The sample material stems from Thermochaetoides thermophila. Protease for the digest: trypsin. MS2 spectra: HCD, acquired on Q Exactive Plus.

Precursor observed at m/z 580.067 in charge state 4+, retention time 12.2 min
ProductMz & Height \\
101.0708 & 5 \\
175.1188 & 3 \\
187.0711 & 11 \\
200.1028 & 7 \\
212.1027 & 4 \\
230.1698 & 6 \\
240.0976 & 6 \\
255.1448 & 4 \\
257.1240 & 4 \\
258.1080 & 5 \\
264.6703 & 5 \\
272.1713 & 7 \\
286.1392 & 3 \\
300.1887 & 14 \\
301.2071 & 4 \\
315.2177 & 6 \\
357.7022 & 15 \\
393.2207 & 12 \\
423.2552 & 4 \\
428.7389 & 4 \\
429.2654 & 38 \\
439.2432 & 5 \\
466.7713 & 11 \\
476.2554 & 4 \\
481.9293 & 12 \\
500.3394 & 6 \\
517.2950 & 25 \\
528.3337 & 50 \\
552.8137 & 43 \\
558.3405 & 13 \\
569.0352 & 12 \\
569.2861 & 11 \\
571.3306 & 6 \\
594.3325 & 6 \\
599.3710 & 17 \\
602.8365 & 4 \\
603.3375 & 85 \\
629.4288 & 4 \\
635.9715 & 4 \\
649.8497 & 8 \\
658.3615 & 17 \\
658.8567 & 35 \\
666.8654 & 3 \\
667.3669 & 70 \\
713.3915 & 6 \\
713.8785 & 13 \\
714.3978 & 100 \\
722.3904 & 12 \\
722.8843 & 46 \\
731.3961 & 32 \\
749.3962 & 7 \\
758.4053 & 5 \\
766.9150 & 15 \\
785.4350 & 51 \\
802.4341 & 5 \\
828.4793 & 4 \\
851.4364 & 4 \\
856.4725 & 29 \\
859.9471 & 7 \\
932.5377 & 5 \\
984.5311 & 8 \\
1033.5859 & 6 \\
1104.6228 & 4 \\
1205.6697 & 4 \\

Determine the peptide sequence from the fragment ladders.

Precursor at m/z 580.067 and 4+, hence neutral mass 2316.239 Da.

Series: y; read from: C-terminus; start: water plus a proton (19.018):
y1 175.1188: +156.1010 = R
y2 272.1713: +97.0525 = P
y3 629.4288: +357.2575 = K(+229.16)
y? 932.5377: +303.1089 = residues left unassigned
y? 1033.5859: +101.0482 = T
y? 1104.6228: +71.0369 = A
y? 1205.6697: +101.0469 = T
Delta (MH+ - last y): 1111.58 = residues left unassigned

With a proton (1.007) as the starting point, the b ladder from the N-terminus reads:
b1 301.2071: +300.1998 = A with the terminal +229.16
b2 429.2654: +128.0583 = Q
b3 528.3337: +99.0683 = V
b4 599.3710: +71.0373 = A
b5 714.3978: +115.0268 = D
b6 785.4350: +71.0372 = A
b7 856.4725: +71.0375 = A
b8 984.5311: +128.0586 = Q

b 984.5311 plus y 1205.6697 differs from the neutral mass plus two protons by 128.05 = Q

Together the steps give (+229.16)-AQVADAAQQTAT{303.1089}K(+229.16)PR, with each open stretch written as its mass.

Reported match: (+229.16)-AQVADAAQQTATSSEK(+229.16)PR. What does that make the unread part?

303.1089: SSE, 303.107 by calculation
Total: 2316.244 Da calculated, 2316.239 Da from the precursor.

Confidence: 99%
Annotation:
ion	m/z
immonium Q	101.0708
y1	175.1188
internal-AD	187.0711
internal-AQ	200.1028
intact tag	230.1698
y2-NH3	255.1448
internal-QQ	257.1240
internal-ADA	258.1080
y2	272.1713
internal-VAD	286.1392
b1	301.2071
y3++	315.2177
y5++	423.2552
b2	429.2654
y6++	466.7713
a3	500.3394
y7++	517.2950
b3	528.3337
y8++	552.8137
y9-H2O++	594.3325
b4	599.3710
y9++	603.3375
y3	629.4288
y10-H2O++	658.3615
y10-NH3++	658.8567
y10++	667.3669
b5	714.3978
y11-H2O++	722.3904
y11-NH3++	722.8843
y11++	731.3961
y12-NH3++	758.4053
y12++	766.9150
b6	785.4350
y13++	802.4341
y5-NH3	828.4793
y14-NH3++	851.4364
b7	856.4725
y14++	859.9471
y6	932.5377
b8	984.5311
y7	1033.5859
y8	1104.6228
y9	1205.6697